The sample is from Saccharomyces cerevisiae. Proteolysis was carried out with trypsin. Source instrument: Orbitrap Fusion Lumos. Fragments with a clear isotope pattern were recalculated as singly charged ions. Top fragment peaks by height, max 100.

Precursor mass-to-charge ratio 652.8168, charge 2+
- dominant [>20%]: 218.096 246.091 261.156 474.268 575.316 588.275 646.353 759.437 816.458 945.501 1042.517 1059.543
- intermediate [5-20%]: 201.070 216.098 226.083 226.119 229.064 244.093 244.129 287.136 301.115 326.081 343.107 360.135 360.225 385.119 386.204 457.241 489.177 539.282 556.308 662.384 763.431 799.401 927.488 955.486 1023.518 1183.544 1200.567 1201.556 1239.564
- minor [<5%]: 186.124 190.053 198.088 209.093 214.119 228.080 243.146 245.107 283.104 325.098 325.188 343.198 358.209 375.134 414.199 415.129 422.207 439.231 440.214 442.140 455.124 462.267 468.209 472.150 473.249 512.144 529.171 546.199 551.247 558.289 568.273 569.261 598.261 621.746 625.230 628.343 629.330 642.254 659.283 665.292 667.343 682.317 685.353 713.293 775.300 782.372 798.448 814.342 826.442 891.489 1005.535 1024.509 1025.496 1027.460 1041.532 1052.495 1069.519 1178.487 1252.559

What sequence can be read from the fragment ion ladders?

Precursor m/z 652.8168, charge 2+, neutral mass 1303.619 Da.

In the y series, reading runs from the C-terminus and begins at water plus a proton (19.018):
y2 261.156: +242.138 = a gap that fits E + L/I, or K + N (order open)
y3 360.225: +99.069 = V
y4 474.268: +114.043 = N
y5 575.316: +101.048 = T
y6 646.353: +71.037 = A
y7 759.437: +113.084 = L/I
y8 816.458: +57.021 = G
y9 945.501: +129.043 = E
y10 1059.543: +114.042 = N
Step from the final y ion to the whole peptide (MH+): 245.08 = a gap that fits M + N (order open)

b ions: N-terminus first, starting mass one proton (1.007):
b2 246.091: +245.084 = a gap that fits M + N (order open)
b3 360.135: +114.044 = N
b4 489.177: +129.042 = E
b5 546.199: +57.022 = G
b6 659.283: +113.084 = L/I

Partial sequence: [245.084 Da]NEGLATNV[242.138 Da]. I and L are not distinguished.

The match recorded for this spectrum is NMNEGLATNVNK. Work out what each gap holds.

245.084: NM, 245.083 by calculation
242.138: NK, 242.138 by calculation
Peptide mass: 1303.619 Da (calculated).

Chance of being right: 99%
Interpreted peaks: y(8) 816.458 | y(10) 1059.543 | y(6) 646.353 | a(2) 218.096 | y(9) 945.501 | b(2) 246.091 | y(5) 575.316 | y(2) 261.156 | y(10)-NH3 1042.517 | y(4) 474.268 | y(7) 759.437 | b(2)-NH3 229.064 | b(3) 360.135 | internal NE 244.093 | y(9)-H2O 927.488 | y(3) 360.225 | internal NEG 301.115 | b(3)-NH3 343.107 | internal TN 216.098 | b(4) 489.177 | internal NE-H2O 226.083 | internal ATNV 386.204 | y(2)-NH3 244.129 | y(4)-NH3 457.241 | internal ATN 287.136 | y(6)-H2O 628.343 | internal NEG-H2O 283.104 | y(5)-NH3 558.289 | y(6)-NH3 629.330 | b(4)-NH3 472.150 | y(10)-H2O 1041.532 | internal MNE 375.134 | y(2)-H2O 243.146 | y(3)-NH3 343.198 | internal NEGL 414.199 | b(5)-NH3 529.171 | internal NV 214.119 | b(6)-NH3 642.254 | b(2)-H2O 228.080 | b(6) 659.283 | b(5) 546.199 | y(8)-H2O 798.448 | internal TN-H2O 198.088 | b(7)-NH3 713.293 | internal NV-CO 186.124 | b(8)-NH3 814.342 | b(10)-NH3 1027.460